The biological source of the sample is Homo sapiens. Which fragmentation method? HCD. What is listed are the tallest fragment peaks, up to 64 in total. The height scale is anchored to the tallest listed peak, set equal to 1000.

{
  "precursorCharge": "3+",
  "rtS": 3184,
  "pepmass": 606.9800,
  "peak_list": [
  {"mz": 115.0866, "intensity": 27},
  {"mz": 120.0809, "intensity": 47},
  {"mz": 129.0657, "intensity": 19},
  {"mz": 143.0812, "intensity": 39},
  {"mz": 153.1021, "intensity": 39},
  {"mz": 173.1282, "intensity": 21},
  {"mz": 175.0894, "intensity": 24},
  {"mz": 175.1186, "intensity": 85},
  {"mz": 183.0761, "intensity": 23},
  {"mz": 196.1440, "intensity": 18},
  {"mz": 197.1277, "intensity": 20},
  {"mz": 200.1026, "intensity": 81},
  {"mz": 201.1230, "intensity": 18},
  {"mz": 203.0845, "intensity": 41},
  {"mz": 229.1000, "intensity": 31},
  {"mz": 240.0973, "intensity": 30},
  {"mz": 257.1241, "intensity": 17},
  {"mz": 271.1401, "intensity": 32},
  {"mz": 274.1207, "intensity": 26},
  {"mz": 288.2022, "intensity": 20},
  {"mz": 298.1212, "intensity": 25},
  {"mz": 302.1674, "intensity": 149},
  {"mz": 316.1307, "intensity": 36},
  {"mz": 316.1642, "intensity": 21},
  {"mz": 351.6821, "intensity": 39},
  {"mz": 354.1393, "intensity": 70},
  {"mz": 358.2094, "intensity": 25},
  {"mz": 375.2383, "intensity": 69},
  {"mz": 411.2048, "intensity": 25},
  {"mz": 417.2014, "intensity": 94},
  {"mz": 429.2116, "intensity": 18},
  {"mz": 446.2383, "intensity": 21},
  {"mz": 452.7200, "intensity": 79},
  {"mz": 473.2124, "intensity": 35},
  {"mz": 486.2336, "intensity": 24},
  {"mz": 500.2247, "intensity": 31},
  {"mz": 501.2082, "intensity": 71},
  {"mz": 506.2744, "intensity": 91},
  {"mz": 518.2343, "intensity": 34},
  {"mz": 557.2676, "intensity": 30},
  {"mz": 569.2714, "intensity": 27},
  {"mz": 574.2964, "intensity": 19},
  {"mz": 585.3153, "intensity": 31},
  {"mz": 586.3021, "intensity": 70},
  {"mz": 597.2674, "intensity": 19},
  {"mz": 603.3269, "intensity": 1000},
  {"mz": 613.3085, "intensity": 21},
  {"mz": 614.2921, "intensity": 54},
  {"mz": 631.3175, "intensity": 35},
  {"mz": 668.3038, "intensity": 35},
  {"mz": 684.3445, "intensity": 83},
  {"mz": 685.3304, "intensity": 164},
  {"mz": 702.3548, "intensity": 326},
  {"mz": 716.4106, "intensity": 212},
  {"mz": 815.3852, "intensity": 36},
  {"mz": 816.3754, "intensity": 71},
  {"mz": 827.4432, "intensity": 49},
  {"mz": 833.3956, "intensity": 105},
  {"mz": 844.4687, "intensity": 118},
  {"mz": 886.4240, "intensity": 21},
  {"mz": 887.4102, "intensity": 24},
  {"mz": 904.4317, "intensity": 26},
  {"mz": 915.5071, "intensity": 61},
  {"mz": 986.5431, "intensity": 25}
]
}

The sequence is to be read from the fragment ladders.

Precursor m/z 606.9800 at 3+ works out to 1817.918 Da neutral mass.

y ladder as read from the C-terminus, with water plus a proton (19.018) as the base:
y1 175.1186: +156.1008 = R
y2 288.2022: +113.0836 = L/I
y3 375.2383: +87.0361 = S
y4 506.2744: +131.0361 = M
y5 603.3269: +97.0525 = P
y6 716.4106: +113.0837 = L/I
y7 844.4687: +128.0581 = Q
y8 915.5071: +71.0384 = A
y9 986.5431: +71.0360 = A
Between the last y ion and the whole peptide (MH+): 832.38 = a gap, not read here

b series, N-terminal residue first, counted from a proton (1.007):
b2 257.1241: +256.1168 = a gap consistent with Q + Q
b4 518.2343: +261.1102 = a gap that could be F + N
b5 631.3175: +113.0832 = L/I
b6 702.3548: +71.0373 = A
b7 833.3956: +131.0408 = M
b8 904.4317: +71.0361 = A

So far the sequence reads {256.1168}{261.1102}LAMAAQLPMSLR, with masses in place of the unread parts. I and L are not distinguished.

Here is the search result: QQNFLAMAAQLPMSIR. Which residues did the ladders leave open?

256.1168: QQ, 256.117 by calculation
261.1102: NF, 261.111 by calculation
Peptide mass: 1817.928 Da (calculated).

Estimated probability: 0.99
Fragment matches: [(175.1186, "y1"), (288.2022, "y2"), (375.2383, "y3"), (506.2744, "y4"), (603.3269, "y5"), (302.1674, "y5++"), (716.4106, "y6"), (844.4687, "y7"), (915.5071, "y8"), (986.5431, "y9"), (257.1241, "b2"), (518.2343, "b4"), (631.3175, "b5"), (702.3548, "b6"), (833.3956, "b7"), (904.4317, "b8"), (358.2094, "y3-NH3"), (585.3153, "y5-H2O"), (586.3021, "y5-NH3"), (827.4432, "y7-NH3"), (240.0973, "b2-NH3"), (354.1393, "b3-NH3"), (500.2247, "b4-H2O"), (501.2082, "b4-NH3"), (613.3085, "b5-H2O"), (614.2921, "b5-NH3"), (684.3445, "b6-H2O"), (685.3304, "b6-NH3"), (815.3852, "b7-H2O"), (816.3754, "b7-NH3"), (886.4240, "b8-H2O"), (887.4102, "b8-NH3"), (115.0866, "int. AA-CO"), (143.0812, "int. AA"), (173.1282, "int. SI-CO"), (175.0894, "int. AM-CO"), (200.1026, "int. AQ"), (201.1230, "int. SI"), (203.0845, "int. AM"), (229.1000, "int. PM"), (271.1401, "int. AAQ"), (274.1207, "int. AMA"), (298.1212, "int. PMS-H2O"), (316.1307, "int. PMS"), (446.2383, "int. NFLA"), (120.0809, "immonium F")]